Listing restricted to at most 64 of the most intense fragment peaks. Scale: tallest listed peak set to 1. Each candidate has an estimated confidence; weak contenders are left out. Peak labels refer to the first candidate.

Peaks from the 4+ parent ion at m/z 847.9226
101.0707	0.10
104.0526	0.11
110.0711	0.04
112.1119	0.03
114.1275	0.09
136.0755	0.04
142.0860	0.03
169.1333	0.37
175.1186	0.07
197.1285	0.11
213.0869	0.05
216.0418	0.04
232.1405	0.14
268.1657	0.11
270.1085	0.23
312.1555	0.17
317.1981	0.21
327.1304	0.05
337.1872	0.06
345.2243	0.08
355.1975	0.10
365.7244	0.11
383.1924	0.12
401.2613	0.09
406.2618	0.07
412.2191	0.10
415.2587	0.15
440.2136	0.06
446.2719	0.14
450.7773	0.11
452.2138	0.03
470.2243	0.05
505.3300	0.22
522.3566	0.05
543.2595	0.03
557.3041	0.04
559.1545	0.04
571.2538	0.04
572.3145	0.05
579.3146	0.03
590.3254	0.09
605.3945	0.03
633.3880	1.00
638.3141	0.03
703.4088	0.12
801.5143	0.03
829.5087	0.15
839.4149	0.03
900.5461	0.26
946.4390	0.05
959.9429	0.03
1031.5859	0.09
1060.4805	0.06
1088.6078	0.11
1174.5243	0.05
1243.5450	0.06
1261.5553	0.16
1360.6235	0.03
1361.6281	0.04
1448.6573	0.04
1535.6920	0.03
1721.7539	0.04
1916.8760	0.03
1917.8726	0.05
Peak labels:
633.3880 b3
900.5461 b6
270.1085 internal GPD
505.3300 b2
312.1555 internal PVD
829.5087 b5
232.1405 y2
446.2719 y4
383.1924 internal PDGL
268.1657 internal PVA
104.0526 M immonium
101.0707 Q immonium
345.2243 y3
406.2618 b1
175.1186 y1
327.1304 internal GPDG
470.2243 internal PVDAS
559.1545 internal SNNY(ph)
216.0418 Y(ph) immonium
571.2538 y9-17^2
136.0755 Y immonium
557.3041 y5-17
801.5143 a5
605.3945 a3
579.3146 internal PDGLPV
Possible peptides:
#1 (tmtpro)-TVQPVAM(ox)GPDGLPVDASSVSNNY(ph)IQTLGR selected as M+2 | leaning, 80%

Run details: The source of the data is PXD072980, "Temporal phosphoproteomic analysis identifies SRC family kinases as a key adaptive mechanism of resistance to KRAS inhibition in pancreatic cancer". Organism: Homo sapiens. Sample details: strain: Panc 04.03; material: pancreatic cancer cells. The protease used was trypsin. Instrument: Orbitrap Exploris 480, HCD.